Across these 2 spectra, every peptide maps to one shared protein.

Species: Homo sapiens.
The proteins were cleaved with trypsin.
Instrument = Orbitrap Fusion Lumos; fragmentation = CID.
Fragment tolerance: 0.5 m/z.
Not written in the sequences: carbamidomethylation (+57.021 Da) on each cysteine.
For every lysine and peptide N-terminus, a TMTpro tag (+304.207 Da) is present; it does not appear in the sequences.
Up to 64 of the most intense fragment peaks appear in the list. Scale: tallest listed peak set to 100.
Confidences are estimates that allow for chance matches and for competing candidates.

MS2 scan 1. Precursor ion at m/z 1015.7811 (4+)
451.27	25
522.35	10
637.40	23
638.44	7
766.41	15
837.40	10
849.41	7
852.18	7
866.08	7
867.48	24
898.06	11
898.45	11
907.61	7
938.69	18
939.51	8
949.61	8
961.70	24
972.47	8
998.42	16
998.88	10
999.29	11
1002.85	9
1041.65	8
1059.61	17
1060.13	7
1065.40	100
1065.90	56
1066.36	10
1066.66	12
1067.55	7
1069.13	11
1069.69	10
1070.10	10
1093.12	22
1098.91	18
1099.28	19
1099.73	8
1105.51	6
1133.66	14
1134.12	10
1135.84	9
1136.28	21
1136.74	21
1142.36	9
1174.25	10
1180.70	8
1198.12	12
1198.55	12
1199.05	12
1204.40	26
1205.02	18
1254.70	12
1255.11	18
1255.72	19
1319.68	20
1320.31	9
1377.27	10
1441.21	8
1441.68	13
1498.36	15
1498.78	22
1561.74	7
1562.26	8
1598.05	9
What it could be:
1. ALEQQVEEMKTQLEELEDELQATEDAK [firm, 99%]
Identified fragments: 451.27 is y(1) | 522.35 is y(2) | 637.40 is y(3) | 638.44 is y(3)+i | 766.41 is y(4) | 849.41 is y(5)-H2O | 867.48 is y(5) | 898.06 is y(13)(2+) or b(10)(2+) | 1060.13 is b(13)-H2O(2+) | 1065.40 is b(22)(3+) | 1069.13 is b(13)(2+) | 1133.66 is b(14)(2+) or y(17)(2+) | 1198.12 is b(15)(2+) | 1255.11 is b(16)(2+) | 1319.68 is b(17)(2+) | 1441.68 is b(19)(2+) | 1562.26 is b(21)(2+)

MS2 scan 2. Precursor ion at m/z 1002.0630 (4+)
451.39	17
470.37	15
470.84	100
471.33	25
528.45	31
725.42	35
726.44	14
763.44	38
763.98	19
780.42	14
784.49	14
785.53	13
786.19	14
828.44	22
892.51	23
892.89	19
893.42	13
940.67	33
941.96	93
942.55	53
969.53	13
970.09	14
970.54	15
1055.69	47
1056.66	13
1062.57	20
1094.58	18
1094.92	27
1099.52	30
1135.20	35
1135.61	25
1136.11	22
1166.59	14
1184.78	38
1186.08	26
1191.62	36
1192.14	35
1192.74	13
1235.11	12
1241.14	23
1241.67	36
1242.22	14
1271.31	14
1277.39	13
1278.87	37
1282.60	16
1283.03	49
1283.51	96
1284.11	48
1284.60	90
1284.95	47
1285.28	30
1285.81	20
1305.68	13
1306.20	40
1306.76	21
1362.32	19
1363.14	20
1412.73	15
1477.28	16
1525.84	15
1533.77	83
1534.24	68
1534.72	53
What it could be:
1. SGFEPASLKEEVGEEAIVELVENGKK [firm, 99%]
Identified fragments: 451.39 is y(1) | 470.84 is y(3)(2+) | 725.42 is b(4) | 726.44 is b(4)+i | 763.44 is b(9)(2+) or y(8)(2+) | 892.51 is b(11)(2+) | 940.67 is y(3) | 941.96 is b(12)(2+) | 970.54 is b(13)(2+) | 1094.58 is y(22)(3+) | 1099.52 is b(15)(2+) | 1135.20 is b(16)(2+) | 1191.62 is b(17)(2+) | 1241.67 is b(18)(2+) | 1283.03 is y(6) | 1305.68 is b(19)(2+) | 1362.32 is b(20)(2+) | 1525.84 is b(9) | 1533.77 is b(23)(2+)

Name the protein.
Myosin-9 (MYH9, P35579).